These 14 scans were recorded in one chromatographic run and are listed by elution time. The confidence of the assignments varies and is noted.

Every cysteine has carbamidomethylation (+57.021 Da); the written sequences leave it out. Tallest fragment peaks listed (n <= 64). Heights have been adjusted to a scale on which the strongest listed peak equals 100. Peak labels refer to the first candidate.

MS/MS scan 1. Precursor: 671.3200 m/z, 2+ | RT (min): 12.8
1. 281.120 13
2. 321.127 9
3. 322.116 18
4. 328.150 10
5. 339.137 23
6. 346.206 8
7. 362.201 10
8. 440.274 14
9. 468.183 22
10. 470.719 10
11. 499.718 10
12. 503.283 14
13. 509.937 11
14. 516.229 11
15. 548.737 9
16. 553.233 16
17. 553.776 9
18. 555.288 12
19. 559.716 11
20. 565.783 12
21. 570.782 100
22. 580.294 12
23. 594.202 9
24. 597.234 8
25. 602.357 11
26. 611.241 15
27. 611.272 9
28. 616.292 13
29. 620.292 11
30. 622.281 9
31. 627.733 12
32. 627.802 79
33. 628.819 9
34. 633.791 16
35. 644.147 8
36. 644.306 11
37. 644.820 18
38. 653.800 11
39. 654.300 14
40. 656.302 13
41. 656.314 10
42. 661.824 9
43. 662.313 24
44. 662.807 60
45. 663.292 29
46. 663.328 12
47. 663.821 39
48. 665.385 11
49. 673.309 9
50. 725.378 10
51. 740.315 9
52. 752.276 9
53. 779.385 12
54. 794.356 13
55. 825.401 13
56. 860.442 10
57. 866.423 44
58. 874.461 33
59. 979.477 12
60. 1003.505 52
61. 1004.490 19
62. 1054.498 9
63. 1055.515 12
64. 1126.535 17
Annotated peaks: 570.782 (y9++); 627.802 (y10++); 662.807 (precursor-NH3++); 1003.505 (y8); 874.461 (y7); 662.313 (precursor-H2O++); 339.137 (b3); 468.183 (b4); 322.116 (b3-NH3); 611.241 (b5); 602.357 (y5); 321.127 (b3-H2O)
Suggested sequence: SNHEE(me)EVNTLR
Certainty: 0.70
Other candidates: SNHEEE(me)VNTLR, 0.15
Same sequence; the site is what is uncertain.

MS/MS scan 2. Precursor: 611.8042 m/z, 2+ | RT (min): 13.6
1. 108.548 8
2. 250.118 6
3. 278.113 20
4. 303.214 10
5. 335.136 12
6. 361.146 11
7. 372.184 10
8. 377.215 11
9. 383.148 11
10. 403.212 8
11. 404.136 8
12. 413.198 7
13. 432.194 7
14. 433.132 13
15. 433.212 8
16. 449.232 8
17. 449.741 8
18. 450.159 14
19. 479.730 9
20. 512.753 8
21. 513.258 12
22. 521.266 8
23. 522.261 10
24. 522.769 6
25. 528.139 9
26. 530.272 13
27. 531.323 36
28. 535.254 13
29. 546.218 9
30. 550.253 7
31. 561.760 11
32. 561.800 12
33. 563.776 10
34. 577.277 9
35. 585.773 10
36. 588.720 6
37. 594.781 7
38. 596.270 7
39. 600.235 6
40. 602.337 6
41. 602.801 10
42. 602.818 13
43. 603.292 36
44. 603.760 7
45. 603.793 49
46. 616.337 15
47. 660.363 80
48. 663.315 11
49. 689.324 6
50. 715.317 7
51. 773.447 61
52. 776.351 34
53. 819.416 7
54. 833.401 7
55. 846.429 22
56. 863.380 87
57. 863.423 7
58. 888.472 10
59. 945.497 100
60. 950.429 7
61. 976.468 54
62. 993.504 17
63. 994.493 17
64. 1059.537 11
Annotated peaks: none made
Suggested sequence: none found

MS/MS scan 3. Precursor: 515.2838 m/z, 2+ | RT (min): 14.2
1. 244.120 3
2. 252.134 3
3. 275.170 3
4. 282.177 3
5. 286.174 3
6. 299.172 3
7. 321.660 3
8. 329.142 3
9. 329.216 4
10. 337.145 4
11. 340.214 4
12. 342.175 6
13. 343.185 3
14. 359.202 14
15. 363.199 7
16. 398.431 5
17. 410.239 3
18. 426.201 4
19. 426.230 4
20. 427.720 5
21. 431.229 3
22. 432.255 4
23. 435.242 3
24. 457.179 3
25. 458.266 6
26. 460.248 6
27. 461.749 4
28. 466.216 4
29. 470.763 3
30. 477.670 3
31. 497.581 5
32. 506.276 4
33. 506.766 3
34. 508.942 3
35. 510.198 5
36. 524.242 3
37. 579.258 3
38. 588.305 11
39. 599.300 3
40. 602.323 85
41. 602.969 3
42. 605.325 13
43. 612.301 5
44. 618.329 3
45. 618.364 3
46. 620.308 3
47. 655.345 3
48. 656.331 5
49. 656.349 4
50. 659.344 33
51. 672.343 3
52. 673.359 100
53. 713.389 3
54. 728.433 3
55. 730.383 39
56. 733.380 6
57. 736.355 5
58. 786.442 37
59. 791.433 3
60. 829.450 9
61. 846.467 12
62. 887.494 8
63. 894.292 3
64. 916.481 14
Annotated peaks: 730.383 (y7); 659.344 (y6); 916.481 (y9); 588.305 (y5); 829.450 (y8); 460.248 (y4); 506.276 (precursor-H2O++); 282.177 (b3-H2O); 713.389 (b7); 321.660 (y6-NH3++); 506.766 (precursor-NH3++)
Suggested sequence: LSVAAQE(me)AAR
Certainty: 0.85
Other candidates: none of these, 0.15

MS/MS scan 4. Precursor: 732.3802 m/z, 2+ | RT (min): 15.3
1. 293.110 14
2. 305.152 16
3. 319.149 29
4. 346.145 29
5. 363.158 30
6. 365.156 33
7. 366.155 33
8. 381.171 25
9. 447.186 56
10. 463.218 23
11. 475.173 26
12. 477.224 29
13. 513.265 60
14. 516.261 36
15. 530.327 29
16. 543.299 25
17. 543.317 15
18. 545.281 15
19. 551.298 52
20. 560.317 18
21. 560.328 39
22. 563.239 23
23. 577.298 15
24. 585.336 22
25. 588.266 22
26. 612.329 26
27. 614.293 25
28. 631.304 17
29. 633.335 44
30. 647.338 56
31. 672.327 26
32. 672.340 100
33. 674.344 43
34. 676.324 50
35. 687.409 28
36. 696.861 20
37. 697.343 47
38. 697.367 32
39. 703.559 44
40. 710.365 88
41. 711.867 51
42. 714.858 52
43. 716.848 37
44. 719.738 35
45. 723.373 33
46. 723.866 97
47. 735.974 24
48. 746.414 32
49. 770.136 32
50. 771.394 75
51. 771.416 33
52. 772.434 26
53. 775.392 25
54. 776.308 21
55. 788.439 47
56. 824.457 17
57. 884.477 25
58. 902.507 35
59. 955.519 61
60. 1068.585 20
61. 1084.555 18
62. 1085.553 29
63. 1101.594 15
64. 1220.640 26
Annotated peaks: 672.340 (y5-NH3); 723.866 (precursor-NH3++); 955.519 (y8-NH3); 551.298 (y9++); 676.324 (b6); 788.439 (y6); 560.328 (y4); 723.373 (precursor-H2O++); 771.416 (y6-NH3); 697.367 (y11++ iso1); 363.158 (b3); 475.173 (b4-NH3); 543.299 (y4-NH3); 775.392 (b7); 884.477 (y7-NH3); 563.239 (b5); 696.861 (y11++); 1084.555 (y9-NH3); 1101.594 (y9)
Suggested sequence: AQYEALVETNR(me)R
Certainty: 0.75
Other candidates: AQYEALVETNRR(me), 0.05; none of these, 0.20
Same sequence; the site is what is uncertain.

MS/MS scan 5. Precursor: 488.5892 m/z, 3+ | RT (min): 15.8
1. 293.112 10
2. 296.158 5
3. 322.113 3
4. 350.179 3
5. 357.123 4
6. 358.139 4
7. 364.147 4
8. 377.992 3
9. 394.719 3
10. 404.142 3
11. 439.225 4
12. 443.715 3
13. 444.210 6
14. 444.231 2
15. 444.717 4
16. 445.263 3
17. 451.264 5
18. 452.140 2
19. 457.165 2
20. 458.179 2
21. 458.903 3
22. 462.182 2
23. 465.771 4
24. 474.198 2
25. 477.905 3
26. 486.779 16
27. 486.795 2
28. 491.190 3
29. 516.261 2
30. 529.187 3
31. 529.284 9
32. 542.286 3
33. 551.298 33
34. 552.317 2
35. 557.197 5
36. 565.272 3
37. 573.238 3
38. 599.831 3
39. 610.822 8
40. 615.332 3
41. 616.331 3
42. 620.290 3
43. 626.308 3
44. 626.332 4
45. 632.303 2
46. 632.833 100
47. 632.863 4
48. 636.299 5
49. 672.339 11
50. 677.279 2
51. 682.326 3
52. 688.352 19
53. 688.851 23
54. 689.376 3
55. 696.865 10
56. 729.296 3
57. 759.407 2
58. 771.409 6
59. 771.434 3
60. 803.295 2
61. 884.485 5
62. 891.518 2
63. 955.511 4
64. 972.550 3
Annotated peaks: 632.833 (y10++); 551.298 (y9++); 688.851 (y11-NH3++ iso1); 688.352 (y11-NH3++); 486.779 (y8++); 672.339 (y5-NH3); 696.865 (y11++); 293.112 (YE internal); 529.284 (y4-NH3); 771.409 (y6-NH3); 884.485 (y7-NH3); 451.264 (y7++); 364.147 (YEA internal); 689.376 (y5); 445.263 (y3); 972.550 (y8); 394.719 (y6++); 474.198 (b4-H2O)
Suggested sequence: AQYEALVE(me)TNRR
Certainty: 0.85
Other candidates: none of these, 0.15

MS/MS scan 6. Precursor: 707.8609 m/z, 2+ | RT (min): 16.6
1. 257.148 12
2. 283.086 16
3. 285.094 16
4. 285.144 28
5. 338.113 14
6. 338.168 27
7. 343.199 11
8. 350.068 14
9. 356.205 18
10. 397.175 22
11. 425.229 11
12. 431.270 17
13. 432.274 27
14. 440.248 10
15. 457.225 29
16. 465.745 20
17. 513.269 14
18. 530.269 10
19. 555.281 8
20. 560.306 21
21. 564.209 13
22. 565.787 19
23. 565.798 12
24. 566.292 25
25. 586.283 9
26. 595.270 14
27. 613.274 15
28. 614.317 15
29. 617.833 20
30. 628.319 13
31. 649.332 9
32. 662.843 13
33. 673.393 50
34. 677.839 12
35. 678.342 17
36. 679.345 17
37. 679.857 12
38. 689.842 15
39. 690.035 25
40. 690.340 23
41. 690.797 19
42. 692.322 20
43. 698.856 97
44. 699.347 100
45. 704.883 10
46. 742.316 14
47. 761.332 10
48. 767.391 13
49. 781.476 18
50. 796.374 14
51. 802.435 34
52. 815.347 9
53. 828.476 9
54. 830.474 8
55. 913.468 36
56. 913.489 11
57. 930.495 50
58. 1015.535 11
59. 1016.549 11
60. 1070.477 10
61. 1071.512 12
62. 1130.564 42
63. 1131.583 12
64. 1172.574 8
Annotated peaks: 699.347 (precursor-NH3++); 698.856 (precursor-H2O++); 930.495 (y7); 673.393 (y5); 1130.564 (y9); 913.468 (y7-NH3); 802.435 (y6); 285.144 (b2); 338.168 (b3-H2O); 560.306 (y4); 465.745 (y7++); 431.270 (y3); 613.274 (b5); 595.270 (b5-H2O); 742.316 (b6); 257.148 (a2); 565.798 (y9++); 530.269 (y8++)
Suggested sequence: (ac)-ELAEQELEKQR
Certainty: 0.65
Other candidates: none of these, 0.35

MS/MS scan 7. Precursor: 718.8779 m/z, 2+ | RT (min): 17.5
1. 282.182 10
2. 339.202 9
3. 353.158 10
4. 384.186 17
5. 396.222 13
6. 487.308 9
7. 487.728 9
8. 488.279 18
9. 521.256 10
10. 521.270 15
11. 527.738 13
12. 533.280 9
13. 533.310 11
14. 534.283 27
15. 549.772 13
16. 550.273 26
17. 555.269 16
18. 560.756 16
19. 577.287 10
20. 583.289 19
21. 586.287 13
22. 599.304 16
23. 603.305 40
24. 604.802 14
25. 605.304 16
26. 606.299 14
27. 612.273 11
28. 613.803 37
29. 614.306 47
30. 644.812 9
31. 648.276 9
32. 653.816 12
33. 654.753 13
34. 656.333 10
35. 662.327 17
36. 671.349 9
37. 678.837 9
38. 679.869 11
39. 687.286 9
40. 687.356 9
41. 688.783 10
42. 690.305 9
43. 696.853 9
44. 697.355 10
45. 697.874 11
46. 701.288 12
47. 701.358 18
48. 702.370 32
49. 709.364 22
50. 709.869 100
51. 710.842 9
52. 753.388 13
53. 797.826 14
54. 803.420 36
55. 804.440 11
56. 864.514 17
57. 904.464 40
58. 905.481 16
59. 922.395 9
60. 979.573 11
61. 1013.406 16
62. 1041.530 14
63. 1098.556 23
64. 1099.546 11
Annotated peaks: 709.869 (precursor-H2O++); 614.306 (y11++ iso1); 904.464 (y8); 603.305 (y5); 613.803 (y11++); 803.420 (y7); 702.370 (y6); 1098.556 (y10); 488.279 (y4); 605.304 (y11-NH3++); 521.270 (y9++); 604.802 (y11-H2O++); 1041.530 (y9); 549.772 (y10++); 396.222 (b4); 586.287 (y5-NH3); 339.202 (b3); 533.280 (b5)
Suggested sequence: (+26)-LAQGHTTVDELAR
Certainty: 0.75
Other candidates: none of these, 0.25

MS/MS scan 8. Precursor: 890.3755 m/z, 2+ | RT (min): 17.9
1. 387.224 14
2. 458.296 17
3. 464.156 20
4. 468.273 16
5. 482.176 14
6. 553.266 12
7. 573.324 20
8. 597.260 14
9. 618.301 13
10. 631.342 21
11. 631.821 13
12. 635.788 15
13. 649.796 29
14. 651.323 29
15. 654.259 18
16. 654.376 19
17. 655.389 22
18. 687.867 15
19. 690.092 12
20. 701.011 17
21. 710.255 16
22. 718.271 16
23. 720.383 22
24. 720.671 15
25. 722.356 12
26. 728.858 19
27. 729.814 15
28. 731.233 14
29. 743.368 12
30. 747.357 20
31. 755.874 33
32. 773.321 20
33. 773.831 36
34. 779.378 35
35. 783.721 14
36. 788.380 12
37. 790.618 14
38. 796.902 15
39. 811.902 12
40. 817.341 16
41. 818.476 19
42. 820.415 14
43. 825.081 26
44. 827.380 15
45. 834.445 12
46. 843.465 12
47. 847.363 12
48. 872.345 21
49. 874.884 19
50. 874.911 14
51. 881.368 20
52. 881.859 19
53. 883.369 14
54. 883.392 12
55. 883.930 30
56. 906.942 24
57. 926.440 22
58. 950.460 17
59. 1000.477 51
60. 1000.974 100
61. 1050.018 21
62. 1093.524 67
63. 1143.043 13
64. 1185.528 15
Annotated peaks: 779.378 (y9); 651.323 (y7); 649.796 (y16++); 926.440 (y10); 773.321 (y18++); 464.156 (b4-H2O); 881.368 (precursor-H2O++); 881.859 (precursor-NH3++); 710.255 (b8); 729.814 (y17++); 482.176 (b4); 722.356 (y8)
Suggested sequence: FSSCGGGGGSFGAGGGFGSR(me)
Certainty: 0.35
Other candidates: none of these, 0.65

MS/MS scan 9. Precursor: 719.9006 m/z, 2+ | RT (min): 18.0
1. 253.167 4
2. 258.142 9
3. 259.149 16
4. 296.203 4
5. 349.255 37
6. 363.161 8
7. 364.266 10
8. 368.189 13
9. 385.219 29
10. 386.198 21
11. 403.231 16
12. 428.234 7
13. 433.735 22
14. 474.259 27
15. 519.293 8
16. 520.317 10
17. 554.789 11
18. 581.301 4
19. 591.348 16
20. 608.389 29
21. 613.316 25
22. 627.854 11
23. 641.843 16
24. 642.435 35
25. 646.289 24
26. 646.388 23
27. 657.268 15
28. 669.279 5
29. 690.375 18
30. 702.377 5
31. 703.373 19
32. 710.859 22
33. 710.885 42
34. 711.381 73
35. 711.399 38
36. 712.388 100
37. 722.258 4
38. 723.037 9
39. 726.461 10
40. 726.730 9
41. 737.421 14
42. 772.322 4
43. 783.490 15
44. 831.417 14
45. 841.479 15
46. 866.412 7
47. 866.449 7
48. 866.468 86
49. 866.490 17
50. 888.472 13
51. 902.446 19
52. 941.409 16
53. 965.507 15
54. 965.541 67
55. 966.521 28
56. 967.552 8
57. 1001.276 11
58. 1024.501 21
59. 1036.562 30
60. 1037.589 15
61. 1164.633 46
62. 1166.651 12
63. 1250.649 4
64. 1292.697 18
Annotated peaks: 866.468 (b7); 965.541 (b8); 1164.633 (b10); 711.399 (precursor-NH3++); 1036.562 (b9); 608.389 (b5); 385.219 (y3-H2O); 474.259 (y4); 433.735 (b7++); 386.198 (y3-NH3); 902.446 (y8); 1292.697 (b11); 403.231 (y3); 641.843 (y11-NH3++); 737.421 (b6); 831.417 (y7); 520.317 (b4-NH3); 258.142 (y2-NH3); 702.377 (y6); 296.203 (b2)
Suggested sequence: (+26)-LRLQAEEVAQQK
Certainty: 0.70
Other candidates: none of these, 0.30

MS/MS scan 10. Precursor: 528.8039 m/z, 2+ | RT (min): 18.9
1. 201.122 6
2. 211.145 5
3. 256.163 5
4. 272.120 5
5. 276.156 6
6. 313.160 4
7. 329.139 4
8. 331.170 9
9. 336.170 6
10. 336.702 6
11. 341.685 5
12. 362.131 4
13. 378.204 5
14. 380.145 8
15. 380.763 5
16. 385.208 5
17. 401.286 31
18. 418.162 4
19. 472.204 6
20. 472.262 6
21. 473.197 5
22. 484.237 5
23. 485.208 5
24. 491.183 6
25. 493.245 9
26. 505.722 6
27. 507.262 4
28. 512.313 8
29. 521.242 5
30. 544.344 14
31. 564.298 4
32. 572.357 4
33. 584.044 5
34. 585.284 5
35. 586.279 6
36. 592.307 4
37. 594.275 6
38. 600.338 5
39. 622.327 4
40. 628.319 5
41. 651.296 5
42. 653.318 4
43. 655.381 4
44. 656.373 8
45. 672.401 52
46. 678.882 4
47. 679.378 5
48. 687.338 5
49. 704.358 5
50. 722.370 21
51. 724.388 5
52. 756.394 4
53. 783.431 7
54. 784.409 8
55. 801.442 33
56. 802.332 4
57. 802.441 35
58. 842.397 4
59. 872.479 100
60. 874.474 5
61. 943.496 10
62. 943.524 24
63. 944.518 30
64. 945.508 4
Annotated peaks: 872.479 (y7); 672.401 (y5); 801.442 (y6); 401.286 (y3); 943.524 (y8); 544.344 (y4); 784.409 (y6-NH3); 783.431 (y6-H2O); 472.204 (AEQE(me) internal); 472.262 (y8++); 336.702 (y5++); 385.208 (b4); 256.163 (b3); 655.381 (y5-NH3)
Suggested sequence: LAAEQE(me)LIR
Certainty: 0.90
Other candidates: none close

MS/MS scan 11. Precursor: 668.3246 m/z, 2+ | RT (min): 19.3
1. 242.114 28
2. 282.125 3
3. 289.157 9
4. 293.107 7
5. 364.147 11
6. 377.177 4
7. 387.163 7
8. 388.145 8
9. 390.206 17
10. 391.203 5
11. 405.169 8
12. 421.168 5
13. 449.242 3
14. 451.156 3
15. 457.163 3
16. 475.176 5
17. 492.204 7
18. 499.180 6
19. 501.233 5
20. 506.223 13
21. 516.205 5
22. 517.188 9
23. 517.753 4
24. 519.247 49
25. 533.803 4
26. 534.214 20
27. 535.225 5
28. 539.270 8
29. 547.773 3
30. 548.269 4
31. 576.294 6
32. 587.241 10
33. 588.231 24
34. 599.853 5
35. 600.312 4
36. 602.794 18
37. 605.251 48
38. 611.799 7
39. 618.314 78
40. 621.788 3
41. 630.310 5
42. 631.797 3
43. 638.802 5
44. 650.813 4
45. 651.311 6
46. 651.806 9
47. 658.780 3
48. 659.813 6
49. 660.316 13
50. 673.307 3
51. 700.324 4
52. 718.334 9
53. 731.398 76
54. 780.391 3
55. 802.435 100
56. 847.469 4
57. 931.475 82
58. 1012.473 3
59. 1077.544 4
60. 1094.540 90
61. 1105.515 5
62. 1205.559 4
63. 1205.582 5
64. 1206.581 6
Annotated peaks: 802.435 (y7); 1094.540 (y9); 931.475 (y8); 618.314 (y5); 731.398 (y6); 519.247 (y4); 605.251 (b5); 242.114 (b2); 534.214 (b4); 602.794 (y10-H2O++); 390.206 (y3); 506.223 (a4); 364.147 (YEA internal); 587.241 (b5-H2O); 718.334 (b6); 289.157 (y2); 517.188 (b4-NH3); 388.145 (b3-NH3); 405.169 (b3); 611.799 (y10++); 387.163 (b3-H2O); 492.204 (QYEA internal); 659.813 (precursor-NH3++); 421.168 (QYE internal); 501.233 (y4-H2O); 516.205 (b4-H2O); 377.177 (a3); 700.324 (b6-H2O); 1205.559 (y10-NH3); 547.773 (y9++)
Suggested sequence: (ac)-AQYEALVETNR
Certainty: 0.30
Other candidates: none of these, 0.70

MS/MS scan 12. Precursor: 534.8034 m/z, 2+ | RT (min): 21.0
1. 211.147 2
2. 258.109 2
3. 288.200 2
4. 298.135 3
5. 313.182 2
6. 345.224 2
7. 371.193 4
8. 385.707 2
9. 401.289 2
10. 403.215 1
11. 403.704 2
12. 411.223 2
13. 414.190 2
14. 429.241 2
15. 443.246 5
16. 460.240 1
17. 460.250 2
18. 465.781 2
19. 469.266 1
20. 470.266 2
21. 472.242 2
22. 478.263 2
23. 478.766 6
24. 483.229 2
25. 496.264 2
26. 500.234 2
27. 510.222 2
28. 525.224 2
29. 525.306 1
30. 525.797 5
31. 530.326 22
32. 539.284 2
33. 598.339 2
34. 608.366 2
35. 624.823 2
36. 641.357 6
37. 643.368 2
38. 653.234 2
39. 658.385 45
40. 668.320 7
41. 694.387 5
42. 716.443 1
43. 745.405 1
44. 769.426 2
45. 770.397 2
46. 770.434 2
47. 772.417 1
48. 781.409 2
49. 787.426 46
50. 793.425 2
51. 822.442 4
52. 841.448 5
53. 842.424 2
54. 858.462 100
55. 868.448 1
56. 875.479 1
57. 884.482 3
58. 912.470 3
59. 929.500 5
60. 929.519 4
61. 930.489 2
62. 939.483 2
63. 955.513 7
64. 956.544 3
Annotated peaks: 858.462 (y7); 787.426 (y6); 658.385 (y5); 530.326 (y4); 668.320 (b6); 641.357 (y5-NH3); 929.500 (y8); 525.797 (precursor-H2O++); 841.448 (y7-NH3); 371.193 (QEL internal); 912.470 (y8-NH3); 781.409 (b7); 385.707 (y6-NH3++); 539.284 (b5); 258.109 (EQ internal); 769.426 (y6-H2O); 500.234 (EQEL internal); 288.200 (y2); 401.289 (y3); 770.397 (y6-NH3); 411.223 (b4); 211.147 (b2)
Suggested sequence: (+26)-LAAEQELIR
Certainty: 0.85
Other candidates: none of these, 0.15

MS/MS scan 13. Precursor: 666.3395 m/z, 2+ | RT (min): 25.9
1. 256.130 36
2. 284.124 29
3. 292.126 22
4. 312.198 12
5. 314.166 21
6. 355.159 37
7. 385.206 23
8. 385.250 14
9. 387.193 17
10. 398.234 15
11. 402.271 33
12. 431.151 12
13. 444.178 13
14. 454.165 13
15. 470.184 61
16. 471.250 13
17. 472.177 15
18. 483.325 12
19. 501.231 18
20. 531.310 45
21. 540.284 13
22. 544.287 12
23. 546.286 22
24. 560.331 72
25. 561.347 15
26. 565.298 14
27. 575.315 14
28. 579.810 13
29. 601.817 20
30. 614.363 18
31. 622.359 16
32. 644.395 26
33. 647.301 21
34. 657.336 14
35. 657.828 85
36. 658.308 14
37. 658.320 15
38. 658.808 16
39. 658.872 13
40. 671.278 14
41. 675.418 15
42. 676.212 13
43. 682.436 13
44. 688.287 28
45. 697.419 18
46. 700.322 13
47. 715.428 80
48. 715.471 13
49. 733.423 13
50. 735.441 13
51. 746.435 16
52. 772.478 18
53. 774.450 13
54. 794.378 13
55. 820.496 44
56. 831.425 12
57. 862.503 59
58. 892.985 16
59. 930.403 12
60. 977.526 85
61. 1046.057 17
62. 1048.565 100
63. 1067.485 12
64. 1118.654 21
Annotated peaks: 1048.565 (y10); 977.526 (y9); 657.828 (precursor-NH3++); 715.428 (y7); 470.184 (b4); 862.503 (y8); 531.310 (y5); 355.159 (b3); 256.130 (a2); 402.271 (y4); 284.124 (b2); 688.287 (b6); 644.395 (y6); 385.206 (AIEA internal); 697.419 (y7-H2O); 385.250 (y4-NH3); 657.336 (precursor-H2O++); 671.278 (b6-NH3); 579.810 (y11-H2O++); 930.403 (b8)
Suggested sequence: (+26)-EQADFAIEALAK
Certainty: 0.80
Other candidates: (+26)-EQADFALEALAK, 0.10
These differ only by I and L, which have the same mass.

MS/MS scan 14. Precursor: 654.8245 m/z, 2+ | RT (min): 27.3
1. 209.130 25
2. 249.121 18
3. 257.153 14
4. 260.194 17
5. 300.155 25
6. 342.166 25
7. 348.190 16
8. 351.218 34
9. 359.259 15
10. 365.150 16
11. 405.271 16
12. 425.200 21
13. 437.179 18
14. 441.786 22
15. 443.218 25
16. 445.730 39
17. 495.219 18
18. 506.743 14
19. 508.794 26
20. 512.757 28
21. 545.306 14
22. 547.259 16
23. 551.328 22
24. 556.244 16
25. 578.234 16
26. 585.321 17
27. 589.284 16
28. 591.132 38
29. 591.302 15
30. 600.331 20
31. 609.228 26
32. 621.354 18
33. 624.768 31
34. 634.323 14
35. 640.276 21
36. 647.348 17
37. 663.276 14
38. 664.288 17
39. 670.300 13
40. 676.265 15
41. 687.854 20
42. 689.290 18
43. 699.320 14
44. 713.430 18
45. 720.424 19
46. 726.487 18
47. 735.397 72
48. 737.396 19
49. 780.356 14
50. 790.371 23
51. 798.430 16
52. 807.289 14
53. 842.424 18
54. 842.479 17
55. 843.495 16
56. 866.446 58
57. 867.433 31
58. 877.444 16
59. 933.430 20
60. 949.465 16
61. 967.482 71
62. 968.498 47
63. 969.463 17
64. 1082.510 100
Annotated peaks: 1082.510 (y9); 735.397 (y6); 967.482 (y8); 866.446 (y7); 342.166 (b3); 209.130 (b2-H2O); 425.200 (b4-H2O); 621.354 (y5); 260.194 (y2); 949.465 (y8-H2O); 556.244 (b5-H2O); 359.259 (y3)
Suggested sequence: (ac)-ALDTMNFDVIK
Certainty: 0.90
Other candidates: none close

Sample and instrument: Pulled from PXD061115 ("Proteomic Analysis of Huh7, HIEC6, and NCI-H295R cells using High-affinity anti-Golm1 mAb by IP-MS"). The sample was prepared from Homo sapiens. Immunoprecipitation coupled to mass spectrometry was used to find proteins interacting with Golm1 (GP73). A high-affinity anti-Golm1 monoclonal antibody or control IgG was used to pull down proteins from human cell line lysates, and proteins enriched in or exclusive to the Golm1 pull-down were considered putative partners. The sample: strain: HIEC-6; treatment: control IgG pull-down; extract: immunoprecipitation. Enzyme: trypsin. MS/MS acquired on Bruker Daltonics timsTOF series.